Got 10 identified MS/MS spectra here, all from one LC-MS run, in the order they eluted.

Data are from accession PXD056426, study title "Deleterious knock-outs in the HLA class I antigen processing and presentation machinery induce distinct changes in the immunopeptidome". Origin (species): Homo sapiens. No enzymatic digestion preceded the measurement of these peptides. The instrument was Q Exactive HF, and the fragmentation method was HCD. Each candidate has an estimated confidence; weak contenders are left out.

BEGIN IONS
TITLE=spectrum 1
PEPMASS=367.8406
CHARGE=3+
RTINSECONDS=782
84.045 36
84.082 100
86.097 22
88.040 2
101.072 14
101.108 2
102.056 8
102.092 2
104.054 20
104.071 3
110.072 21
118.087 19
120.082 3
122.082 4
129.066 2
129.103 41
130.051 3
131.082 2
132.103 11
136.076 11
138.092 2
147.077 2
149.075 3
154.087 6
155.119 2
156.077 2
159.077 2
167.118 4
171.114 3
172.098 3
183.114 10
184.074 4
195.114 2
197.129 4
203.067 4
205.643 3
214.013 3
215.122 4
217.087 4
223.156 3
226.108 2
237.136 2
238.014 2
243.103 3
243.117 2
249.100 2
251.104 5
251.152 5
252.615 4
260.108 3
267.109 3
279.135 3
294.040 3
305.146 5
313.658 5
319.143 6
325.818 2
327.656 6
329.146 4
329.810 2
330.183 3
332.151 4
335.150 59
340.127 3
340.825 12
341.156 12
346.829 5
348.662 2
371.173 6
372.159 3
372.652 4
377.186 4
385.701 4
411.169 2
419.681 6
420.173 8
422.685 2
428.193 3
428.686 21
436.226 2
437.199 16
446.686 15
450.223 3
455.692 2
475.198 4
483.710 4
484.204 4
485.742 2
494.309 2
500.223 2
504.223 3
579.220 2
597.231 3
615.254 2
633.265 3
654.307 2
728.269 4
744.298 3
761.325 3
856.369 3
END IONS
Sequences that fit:
#1 KMQEHSDQV, 0.95
Fragment ions: 84.082 imm. K-NH3 | 84.045 imm. E-H2O | 428.686 b(7)++ | 110.072 imm. H | 104.054 imm. M | 118.087 y(1) | 101.072 imm. Q | 420.173 b(7)-NH3++ | 102.056 imm. E | 371.173 b(6)++ | 319.143 b(5)-NH3++ | 327.656 b(5)++ | 419.681 b(7)-H2O++ | 483.710 b(8)-H2O++ | 484.204 b(8)-NH3++ | 856.369 b(7) | 654.307 b(5) | 101.108 a(1) | 88.040 imm. D | 500.223 b(4)-NH3 | 243.117 b(2)-NH3

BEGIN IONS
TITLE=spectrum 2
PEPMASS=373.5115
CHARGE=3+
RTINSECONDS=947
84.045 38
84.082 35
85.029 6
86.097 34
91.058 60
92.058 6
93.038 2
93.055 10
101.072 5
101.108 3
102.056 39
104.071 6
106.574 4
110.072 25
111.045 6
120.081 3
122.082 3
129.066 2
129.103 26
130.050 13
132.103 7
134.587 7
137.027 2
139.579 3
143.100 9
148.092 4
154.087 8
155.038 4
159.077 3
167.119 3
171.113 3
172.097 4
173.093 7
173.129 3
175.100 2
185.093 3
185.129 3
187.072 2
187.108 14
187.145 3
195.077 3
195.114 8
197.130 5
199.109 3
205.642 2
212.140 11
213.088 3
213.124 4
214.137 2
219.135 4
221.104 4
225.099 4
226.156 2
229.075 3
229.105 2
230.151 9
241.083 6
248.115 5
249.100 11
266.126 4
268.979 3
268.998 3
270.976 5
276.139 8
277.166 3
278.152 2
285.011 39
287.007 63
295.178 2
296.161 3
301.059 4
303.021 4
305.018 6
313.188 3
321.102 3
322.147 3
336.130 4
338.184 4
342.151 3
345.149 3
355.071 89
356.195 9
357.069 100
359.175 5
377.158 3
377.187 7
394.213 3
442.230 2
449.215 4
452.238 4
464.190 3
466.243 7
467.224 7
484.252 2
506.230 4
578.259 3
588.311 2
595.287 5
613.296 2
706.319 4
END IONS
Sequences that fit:
#1 KM[Oxidation]TEEQHSL, 0.90
Fragment ions: 102.056 imm. E | 84.045 imm. E-H2O | 84.082 imm. K-NH3 | 86.097 imm. L/I | 110.072 imm. H | 212.140 b(2)-CH4SO | 356.195 y(3) | 276.139 b(2) | 132.103 y(1) | 467.224 y(4)-NH3 | 377.187 b(3) | 466.243 y(4)-H2O | 359.175 b(3)-H2O | 101.072 imm. Q | 595.287 y(5)-H2O | 506.230 b(4) | 338.184 y(3)-H2O | 219.135 y(2) | 101.108 a(1) | 313.188 b(3)-CH4SO | 442.230 b(4)-CH4SO | 613.296 y(5) | 484.252 y(4)

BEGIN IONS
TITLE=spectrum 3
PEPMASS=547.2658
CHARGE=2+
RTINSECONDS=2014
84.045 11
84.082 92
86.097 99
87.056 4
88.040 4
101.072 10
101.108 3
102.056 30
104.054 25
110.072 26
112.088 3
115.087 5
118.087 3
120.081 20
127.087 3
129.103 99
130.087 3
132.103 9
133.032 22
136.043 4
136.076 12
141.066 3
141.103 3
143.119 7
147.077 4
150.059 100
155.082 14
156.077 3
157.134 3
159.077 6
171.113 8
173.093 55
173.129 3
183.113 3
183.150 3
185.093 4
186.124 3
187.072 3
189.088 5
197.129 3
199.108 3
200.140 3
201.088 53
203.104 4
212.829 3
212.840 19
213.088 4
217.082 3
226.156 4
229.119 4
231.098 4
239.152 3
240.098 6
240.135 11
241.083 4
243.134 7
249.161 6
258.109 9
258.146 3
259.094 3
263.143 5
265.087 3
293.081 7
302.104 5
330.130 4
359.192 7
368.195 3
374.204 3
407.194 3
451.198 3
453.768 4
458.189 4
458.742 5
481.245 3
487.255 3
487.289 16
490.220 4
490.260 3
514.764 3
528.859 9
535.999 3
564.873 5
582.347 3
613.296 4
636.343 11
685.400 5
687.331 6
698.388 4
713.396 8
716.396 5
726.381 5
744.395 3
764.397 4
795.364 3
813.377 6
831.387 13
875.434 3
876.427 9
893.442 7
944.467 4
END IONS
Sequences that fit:
#1 AEEQKTSGIM, 0.99
Fragment ions: 150.059 y(1) | 86.097 imm. L/I | 84.082 imm. K-NH3 | 173.093 a(2) | 201.088 b(2) | 102.056 imm. E | 104.054 imm. M | 831.387 b(8) | 636.343 y(6) | 240.135 int. SGI-H2O | 84.045 imm. E-H2O | 101.072 imm. Q | 359.192 int. TSGI | 893.442 y(8) | 813.377 b(8)-H2O | 687.331 b(6) | 263.143 y(2) | 944.467 b(9) | 458.189 b(4) | 330.130 b(3) | 764.397 y(7) | 101.108 imm. K | 487.255 int. EQKT | 407.194 y(4) | 258.146 int. SGI | 374.204 int. KTSG | 875.434 y(8)-H2O

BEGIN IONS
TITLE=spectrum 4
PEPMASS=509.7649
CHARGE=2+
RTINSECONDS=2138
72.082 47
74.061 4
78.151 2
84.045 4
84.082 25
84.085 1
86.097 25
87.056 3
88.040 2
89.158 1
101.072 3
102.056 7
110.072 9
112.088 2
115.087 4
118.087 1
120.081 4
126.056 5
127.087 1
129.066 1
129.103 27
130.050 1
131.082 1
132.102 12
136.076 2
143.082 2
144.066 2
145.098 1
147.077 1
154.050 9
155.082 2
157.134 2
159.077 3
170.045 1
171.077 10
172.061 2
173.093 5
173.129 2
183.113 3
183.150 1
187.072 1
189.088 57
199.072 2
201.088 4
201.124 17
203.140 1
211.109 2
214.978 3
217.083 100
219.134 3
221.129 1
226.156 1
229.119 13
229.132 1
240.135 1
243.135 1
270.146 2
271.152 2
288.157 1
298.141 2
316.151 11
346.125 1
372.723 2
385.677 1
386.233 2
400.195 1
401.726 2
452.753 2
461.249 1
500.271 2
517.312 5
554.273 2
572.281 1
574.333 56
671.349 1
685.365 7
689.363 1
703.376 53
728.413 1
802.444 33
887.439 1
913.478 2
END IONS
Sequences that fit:
#1 SEVEGGRTAL, 0.99
Fragment ions: 217.083 b(2) | 189.088 a(2) | 574.333 y(6) | 703.376 y(7) | 72.082 imm. V | 802.444 y(8) | 86.097 imm. L/I | 201.124 int. EV-CO | 229.119 int. EV | 132.102 y(1) | 316.151 b(3) | 102.056 imm. E | 685.365 y(7)-H2O | 173.093 int. TA | 517.312 y(5) | 74.061 imm. T | 84.045 imm. E-H2O | 159.077 int. EG-CO | 199.072 b(2)-H2O | 155.082 int. TA-H2O | 401.726 y(8)++ | 913.478 y(9)-H2O | 211.109 int. EV-H2O | 112.088 imm. R-NH3 | 298.141 b(3)-H2O | 271.152 int. GGR | 288.157 a(3) | 400.195 int. EGGR | 203.140 y(2) | 187.072 int. EG | 145.098 int. TA-CO

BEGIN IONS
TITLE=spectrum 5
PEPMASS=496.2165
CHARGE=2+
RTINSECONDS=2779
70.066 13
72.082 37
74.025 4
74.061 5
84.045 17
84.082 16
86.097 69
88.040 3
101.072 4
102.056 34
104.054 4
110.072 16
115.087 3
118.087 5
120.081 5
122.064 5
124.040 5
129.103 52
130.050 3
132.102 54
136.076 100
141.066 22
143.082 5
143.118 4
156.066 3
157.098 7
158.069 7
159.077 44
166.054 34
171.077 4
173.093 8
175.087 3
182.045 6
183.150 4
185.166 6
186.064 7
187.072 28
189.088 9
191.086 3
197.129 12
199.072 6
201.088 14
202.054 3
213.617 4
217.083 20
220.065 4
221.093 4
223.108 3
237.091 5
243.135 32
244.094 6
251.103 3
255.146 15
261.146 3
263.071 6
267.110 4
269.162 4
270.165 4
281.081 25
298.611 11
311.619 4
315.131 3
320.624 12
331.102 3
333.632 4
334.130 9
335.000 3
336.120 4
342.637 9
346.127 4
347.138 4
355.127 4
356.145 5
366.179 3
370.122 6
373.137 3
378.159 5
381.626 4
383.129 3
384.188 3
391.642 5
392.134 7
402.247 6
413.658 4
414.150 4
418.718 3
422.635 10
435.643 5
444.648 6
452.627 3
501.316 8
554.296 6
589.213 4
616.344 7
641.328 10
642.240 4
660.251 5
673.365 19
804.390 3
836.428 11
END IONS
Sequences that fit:
#1 SEEDQAAEL, 0.99
Fragment ions: 86.097 imm. L/I | 132.102 y(1) | 102.056 imm. E | 243.135 y(2)-H2O | 217.083 b(2) | 84.045 imm. E-H2O | 189.088 a(2) | 199.072 b(2)-H2O | 660.251 b(6) | 589.213 b(5) | 101.072 imm. Q | 642.240 b(6)-H2O | 346.127 b(3) | 261.146 y(2) | 88.040 imm. D
Another precursor seems to contribute: GEYSGIEHV/2 at m/z 495.73, with 118.087 y(1) | 187.072 b(2) | 255.146 y(2) | 384.188 y(3) | 554.296 y(5) | 641.328 y(6) | 804.390 y(7)

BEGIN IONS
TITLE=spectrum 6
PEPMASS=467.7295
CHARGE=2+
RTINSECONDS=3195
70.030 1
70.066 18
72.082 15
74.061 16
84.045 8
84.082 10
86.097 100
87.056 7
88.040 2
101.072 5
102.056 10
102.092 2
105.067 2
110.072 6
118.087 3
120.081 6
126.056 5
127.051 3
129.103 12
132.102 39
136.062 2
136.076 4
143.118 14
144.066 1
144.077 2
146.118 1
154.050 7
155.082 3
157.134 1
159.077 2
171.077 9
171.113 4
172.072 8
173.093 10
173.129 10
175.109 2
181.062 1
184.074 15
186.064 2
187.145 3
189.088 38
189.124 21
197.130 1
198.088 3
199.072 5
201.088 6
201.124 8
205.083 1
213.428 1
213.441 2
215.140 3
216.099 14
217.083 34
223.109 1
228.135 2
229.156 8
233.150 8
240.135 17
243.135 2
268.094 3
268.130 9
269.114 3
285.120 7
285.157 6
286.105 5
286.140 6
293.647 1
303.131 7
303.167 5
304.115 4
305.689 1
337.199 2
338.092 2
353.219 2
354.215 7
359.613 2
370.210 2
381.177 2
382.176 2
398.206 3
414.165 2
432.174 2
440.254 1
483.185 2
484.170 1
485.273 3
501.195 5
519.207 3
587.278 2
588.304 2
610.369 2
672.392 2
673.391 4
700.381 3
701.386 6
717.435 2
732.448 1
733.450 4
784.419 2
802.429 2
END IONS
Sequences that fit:
#1 SESQSINGL, 0.99
Fragment ions: 86.097 imm. L/I | 132.102 y(1) | 189.088 a(2) | 217.083 b(2) | 189.124 y(2) | 216.099 int. SQ | 173.129 int. SI-CO | 102.056 imm. E | 201.124 int. SI | 172.072 int. NG | 84.045 imm. E-H2O | 285.120 int. SQS-H2O | 303.131 int. SQS | 87.056 imm. N | 286.140 y(3)-NH3 | 285.157 y(3)-H2O | 199.072 b(2)-H2O | 286.105 b(3)-H2O | 501.195 b(5)-H2O | 101.072 imm. Q | 303.167 y(3) | 304.115 b(3) | 171.113 y(2)-H2O | 519.207 b(5) | 198.088 int. SQ-H2O | 485.273 y(5)-H2O | 414.165 b(4)-H2O | 144.077 int. NG-CO | 228.135 int. IN | 432.174 b(4)

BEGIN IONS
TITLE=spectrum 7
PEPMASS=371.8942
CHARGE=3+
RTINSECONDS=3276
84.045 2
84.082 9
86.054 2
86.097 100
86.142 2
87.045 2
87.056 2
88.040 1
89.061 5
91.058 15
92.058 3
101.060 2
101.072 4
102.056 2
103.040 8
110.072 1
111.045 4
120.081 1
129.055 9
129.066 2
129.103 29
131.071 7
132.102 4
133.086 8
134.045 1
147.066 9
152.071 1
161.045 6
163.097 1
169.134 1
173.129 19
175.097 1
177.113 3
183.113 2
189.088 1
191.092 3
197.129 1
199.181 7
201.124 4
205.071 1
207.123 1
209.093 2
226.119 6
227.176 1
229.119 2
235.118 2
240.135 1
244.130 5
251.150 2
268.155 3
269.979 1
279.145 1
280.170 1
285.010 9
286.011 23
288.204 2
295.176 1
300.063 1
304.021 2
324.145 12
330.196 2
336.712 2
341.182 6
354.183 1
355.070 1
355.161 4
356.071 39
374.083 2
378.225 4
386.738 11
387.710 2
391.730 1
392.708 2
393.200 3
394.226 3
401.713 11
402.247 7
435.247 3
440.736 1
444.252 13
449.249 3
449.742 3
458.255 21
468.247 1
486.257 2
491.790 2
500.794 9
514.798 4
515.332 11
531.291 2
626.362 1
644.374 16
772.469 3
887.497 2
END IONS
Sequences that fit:
#1 ILDKEINRL, 0.99
Fragment ions: 86.097 imm. L/I | 644.374 y(5) | 444.252 y(7)++ | 386.738 y(6)++ | 515.332 y(4) | 500.794 y(8)++ | 84.082 imm. K-NH3 | 199.181 a(2) | 402.247 y(3) | 378.225 y(6)-NH3++ | 132.102 y(1) | 435.247 y(7)-H2O++ | 772.469 y(6) | 288.204 y(2) | 486.257 int. LDKE | 887.497 y(7) | 87.056 imm. N | 491.790 b(8)++ | 84.045 imm. E-H2O | 102.056 imm. E | 626.362 y(5)-H2O | 88.040 imm. D | 227.176 b(2)

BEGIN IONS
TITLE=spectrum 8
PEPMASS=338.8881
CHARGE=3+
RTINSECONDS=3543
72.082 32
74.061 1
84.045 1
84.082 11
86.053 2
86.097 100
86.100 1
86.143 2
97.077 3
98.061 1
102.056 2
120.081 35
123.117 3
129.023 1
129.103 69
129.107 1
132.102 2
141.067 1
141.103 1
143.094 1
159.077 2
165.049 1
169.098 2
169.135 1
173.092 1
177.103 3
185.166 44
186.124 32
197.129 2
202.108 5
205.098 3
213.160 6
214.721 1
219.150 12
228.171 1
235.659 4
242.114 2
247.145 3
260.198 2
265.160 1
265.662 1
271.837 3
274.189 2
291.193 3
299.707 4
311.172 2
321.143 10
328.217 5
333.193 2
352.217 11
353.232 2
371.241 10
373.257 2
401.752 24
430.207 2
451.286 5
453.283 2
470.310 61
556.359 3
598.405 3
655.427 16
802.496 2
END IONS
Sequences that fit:
#1 LVFGKPVRV, 0.99
Fragment ions: 86.097 imm. L/I | 470.310 y(4) | 185.166 a(2) | 120.081 imm. F | 72.082 imm. V | 186.124 int. GK | 401.752 y(7)++ | 655.427 y(6) | 219.150 int. VF-CO | 84.082 imm. K-NH3 | 371.241 b(7)++ | 213.160 b(2) | 451.286 y(8)++ | 328.217 y(6)++ | 299.707 y(5)++ | 235.659 y(4)++ | 598.405 y(5) | 247.145 int. VF | 205.098 int. FG | 291.193 y(5)-NH3++ | 177.103 int. FG-CO | 333.193 int. FGK | 197.129 int. PV | 453.283 y(4)-NH3 | 373.257 y(3) | 274.189 y(2) | 802.496 y(7) | 353.232 int. PVR | 169.135 int. PV-CO

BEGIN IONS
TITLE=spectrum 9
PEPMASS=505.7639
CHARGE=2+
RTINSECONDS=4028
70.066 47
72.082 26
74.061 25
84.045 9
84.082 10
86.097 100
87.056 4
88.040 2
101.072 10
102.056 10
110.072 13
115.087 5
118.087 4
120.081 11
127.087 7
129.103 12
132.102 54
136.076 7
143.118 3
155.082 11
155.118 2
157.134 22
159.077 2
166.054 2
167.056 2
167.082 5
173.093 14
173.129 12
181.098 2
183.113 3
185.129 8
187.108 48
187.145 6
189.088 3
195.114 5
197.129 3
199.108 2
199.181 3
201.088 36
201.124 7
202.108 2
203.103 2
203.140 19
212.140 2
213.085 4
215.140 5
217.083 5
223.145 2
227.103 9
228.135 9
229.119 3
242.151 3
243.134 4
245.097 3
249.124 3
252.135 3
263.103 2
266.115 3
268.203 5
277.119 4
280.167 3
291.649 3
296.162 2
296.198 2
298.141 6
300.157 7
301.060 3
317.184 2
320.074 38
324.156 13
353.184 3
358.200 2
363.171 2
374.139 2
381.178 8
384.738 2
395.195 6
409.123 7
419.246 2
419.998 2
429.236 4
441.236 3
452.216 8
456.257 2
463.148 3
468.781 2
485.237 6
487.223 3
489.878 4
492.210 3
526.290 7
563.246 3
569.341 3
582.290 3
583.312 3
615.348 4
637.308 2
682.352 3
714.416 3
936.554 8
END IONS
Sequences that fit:
#1 AEVQGPPEAL, 0.99
Fragment ions: 86.097 imm. L/I | 132.102 y(1) | 70.066 imm. P | 201.088 b(2) | 72.082 imm. V | 203.140 y(2) | 173.093 a(2) | 324.156 int. PPE | 102.056 imm. E | 101.072 imm. Q | 84.045 imm. E-H2O | 381.178 int. GPPE | 185.129 y(2)-H2O | 526.290 y(5) | 300.157 b(3) | 298.141 int. PEA | 485.237 b(5) | 395.195 int. PPEA | 429.236 y(4) | 252.135 int. GPP | 583.312 y(6) | 582.290 b(6)

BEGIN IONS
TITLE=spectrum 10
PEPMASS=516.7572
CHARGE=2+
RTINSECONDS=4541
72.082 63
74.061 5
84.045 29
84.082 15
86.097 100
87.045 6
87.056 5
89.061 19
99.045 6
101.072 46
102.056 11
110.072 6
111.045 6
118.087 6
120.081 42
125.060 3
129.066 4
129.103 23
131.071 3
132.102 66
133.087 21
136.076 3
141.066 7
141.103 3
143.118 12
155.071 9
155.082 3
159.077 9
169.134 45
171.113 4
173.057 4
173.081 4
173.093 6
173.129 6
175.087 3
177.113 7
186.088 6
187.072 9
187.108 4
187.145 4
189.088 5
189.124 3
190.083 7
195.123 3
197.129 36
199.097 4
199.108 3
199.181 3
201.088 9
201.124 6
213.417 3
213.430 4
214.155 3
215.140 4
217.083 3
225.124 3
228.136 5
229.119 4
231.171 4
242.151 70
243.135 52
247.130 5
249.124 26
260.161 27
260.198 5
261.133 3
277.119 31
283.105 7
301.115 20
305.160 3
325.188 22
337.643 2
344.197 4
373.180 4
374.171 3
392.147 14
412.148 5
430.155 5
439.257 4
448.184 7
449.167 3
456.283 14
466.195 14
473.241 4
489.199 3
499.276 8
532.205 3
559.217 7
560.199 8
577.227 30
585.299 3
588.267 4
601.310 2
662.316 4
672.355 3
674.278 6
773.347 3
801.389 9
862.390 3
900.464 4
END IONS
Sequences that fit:
#1 FEDGQPVQL, 0.99
Fragment ions: 86.097 imm. L/I | 242.151 y(2)-H2O | 132.102 y(1) | 72.082 imm. V | 243.135 y(2)-NH3 | 101.072 imm. Q | 169.134 int. PV-CO | 120.081 imm. F | 197.129 int. PV | 277.119 b(2) | 577.227 b(5) | 84.045 imm. E-H2O | 260.161 y(2) | 249.124 a(2) | 325.188 int. QPV | 301.115 int. DGQ | 456.283 y(4) | 392.147 b(3) | 102.056 imm. E | 560.199 b(5)-NH3 | 559.217 b(5)-H2O | 674.278 b(6) | 186.088 int. GQ | 430.155 int. EDGQ | 228.136 int. VQ | 173.057 int. DG | 439.257 y(4)-NH3 | 773.347 b(7) | 449.167 b(4)